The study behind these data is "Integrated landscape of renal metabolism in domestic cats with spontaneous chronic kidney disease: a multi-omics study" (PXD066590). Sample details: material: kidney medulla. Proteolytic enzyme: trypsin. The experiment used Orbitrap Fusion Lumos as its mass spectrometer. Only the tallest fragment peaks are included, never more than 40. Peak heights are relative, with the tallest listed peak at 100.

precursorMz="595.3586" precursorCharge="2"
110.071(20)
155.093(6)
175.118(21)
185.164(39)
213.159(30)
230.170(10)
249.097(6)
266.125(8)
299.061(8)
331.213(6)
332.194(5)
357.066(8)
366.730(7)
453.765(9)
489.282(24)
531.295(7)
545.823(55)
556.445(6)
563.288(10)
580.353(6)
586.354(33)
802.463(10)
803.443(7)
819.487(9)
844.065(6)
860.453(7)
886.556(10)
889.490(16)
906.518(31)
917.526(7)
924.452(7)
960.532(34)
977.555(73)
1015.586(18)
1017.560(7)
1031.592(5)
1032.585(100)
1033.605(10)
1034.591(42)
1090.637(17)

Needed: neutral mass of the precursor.
Using (m/z − 1.00728) × 2, the mass is 1188.703 Da.

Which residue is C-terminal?
R (arginine).

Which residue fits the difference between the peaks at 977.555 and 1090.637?
With a residue mass of 113.084, leucine or isoleucine (L/I) matches the gap of 113.082.

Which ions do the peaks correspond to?
y1 +R (175.118) | y4 2+ +AK(tmt)E (366.730) | y5 +S (819.487) | y6 +S (906.518) | y6 2+ (453.765) | y7 +A (977.555) | y7 2+ (489.282) | y8 +L (1090.637) | y8 2+ (545.823) | b2 +VL (213.159) | b7 (886.556) | y5-NH3 (802.463) | y6-NH3 (889.490) | y7-NH3 (960.532) | a2 (185.164) | p-H2O 2+ (586.354) | tag ion (230.170)

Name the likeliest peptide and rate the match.
VLASSAK(tmt)ER 99%